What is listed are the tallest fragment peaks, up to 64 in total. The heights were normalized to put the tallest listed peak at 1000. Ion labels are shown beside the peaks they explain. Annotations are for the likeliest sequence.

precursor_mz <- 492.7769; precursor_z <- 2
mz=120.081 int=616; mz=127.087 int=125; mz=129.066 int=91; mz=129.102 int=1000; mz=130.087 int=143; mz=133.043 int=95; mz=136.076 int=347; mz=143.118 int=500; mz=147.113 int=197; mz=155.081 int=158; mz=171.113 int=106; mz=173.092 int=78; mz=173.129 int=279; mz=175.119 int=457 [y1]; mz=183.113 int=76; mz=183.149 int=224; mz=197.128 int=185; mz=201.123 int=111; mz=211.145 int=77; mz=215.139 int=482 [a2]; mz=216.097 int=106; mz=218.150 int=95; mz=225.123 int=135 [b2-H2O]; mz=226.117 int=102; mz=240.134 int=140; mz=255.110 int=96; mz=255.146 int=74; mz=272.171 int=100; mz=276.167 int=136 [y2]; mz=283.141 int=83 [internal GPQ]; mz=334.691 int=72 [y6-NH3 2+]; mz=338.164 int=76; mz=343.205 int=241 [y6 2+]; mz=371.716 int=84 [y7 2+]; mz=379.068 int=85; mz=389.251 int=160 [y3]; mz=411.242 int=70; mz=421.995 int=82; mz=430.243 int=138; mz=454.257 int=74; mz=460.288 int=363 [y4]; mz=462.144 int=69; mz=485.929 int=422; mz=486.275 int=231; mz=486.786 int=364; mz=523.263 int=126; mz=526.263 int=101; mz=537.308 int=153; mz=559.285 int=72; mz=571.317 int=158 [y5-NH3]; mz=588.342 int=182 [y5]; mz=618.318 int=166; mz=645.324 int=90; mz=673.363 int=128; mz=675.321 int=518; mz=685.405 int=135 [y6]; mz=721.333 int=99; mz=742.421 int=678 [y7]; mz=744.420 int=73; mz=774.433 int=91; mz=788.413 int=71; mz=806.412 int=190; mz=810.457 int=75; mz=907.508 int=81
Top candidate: EIGPQALTR
How sure: 99%
Modifications: none
Molecular formula: C42H73N13O14
Calculated monoisotopic mass: 983.5400 Da
Bond coverage: 7 of 8
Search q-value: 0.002
Order not fixed by the main ion series: E1-I2

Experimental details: The sample under study is from Dicentrarchus labrax. Sample conditions: material: blood serum. Peptides were generated by digestion with trypsin. Acquisition was done on Orbitrap Exploris 480.